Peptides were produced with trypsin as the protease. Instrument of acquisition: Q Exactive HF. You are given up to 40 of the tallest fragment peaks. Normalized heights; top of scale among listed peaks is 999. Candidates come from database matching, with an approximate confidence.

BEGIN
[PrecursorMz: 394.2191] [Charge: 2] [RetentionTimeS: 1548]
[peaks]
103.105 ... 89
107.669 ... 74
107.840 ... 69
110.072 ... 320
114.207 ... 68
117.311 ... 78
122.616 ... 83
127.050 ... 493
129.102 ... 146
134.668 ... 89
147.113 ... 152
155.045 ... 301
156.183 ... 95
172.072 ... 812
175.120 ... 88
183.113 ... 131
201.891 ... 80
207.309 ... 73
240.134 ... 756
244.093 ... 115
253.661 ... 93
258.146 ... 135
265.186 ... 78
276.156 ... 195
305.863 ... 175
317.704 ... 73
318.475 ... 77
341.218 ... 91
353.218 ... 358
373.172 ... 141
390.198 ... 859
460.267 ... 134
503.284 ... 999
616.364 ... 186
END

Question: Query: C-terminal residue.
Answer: That is lysine (K).

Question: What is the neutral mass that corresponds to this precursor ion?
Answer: Applying (m/z − 1.00728) × 2 yields 786.424 Da.

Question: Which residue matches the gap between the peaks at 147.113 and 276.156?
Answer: Gap of 129.043 observed, consistent with residue mass 129.043 for glutamate (E).

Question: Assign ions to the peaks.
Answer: y1 +K at 147.113; y2 +E at 276.156; y3 +N at 390.198; y4 +L at 503.284; y5 +I at 616.364; b2 +GN at 172.072; y1-18 at 129.102; y2-18 at 258.146; y3-17 at 373.172; b2-17 at 155.045; NE internal at 244.093; NIL internal at 341.218

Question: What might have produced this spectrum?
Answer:
* GNILNEK: 99%

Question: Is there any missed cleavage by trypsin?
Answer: No, none.

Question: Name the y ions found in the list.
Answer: y1, y2, y3, y4 and y5.